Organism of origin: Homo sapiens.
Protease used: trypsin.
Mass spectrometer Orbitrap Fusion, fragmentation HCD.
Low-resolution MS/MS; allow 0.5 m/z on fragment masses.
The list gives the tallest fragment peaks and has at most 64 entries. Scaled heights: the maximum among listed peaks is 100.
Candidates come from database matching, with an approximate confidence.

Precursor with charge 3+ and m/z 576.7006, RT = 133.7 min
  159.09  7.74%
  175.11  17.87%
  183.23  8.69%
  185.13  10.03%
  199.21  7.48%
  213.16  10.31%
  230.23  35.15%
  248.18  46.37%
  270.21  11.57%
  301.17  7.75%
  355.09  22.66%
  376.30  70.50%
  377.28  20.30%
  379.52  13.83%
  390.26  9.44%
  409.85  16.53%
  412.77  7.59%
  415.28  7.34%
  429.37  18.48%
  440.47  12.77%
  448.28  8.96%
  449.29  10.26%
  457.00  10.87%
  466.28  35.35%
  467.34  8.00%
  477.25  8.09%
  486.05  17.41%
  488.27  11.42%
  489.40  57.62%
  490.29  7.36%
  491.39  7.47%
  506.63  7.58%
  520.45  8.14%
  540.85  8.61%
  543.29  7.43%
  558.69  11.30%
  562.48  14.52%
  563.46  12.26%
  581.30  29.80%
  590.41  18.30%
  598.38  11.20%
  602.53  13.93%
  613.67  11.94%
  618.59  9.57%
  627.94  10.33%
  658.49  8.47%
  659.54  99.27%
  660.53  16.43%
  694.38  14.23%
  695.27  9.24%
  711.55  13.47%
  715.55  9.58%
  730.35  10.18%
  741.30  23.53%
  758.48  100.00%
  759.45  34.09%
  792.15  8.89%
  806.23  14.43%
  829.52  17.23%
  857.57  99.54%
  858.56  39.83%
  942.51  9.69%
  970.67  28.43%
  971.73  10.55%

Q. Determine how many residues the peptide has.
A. 12 amino acid residues.

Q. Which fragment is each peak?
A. 376.30 [y1], 377.28 [y1 isotope], 390.26 [b1], 429.37 [b6++], 486.05 [y7++ or b7++], 489.40 [y2], 490.29 [y2 isotope], 562.48 [a3], 590.41 [b3], 602.53 [y3], 613.67 [y10++], 659.54 [y4], 660.53 [y4 isotope], 758.48 [b5], 759.45 [b5 isotope], 857.57 [b6], 858.56 [b6 isotope], 970.67 [b7 or y7]

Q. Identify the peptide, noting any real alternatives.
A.
- (tmt)-C(cam)LSPAVIVGLLK(tmt), probability 99%

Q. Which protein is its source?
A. D-3-phosphoglycerate dehydrogenase (PHGDH, O43175), residues 369 to 380.

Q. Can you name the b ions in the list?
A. b1, b3, b5 and b6.

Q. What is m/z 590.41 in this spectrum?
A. That's b3 at m/z 590.41, in other words the first 3 residues (CLS), charge 1+.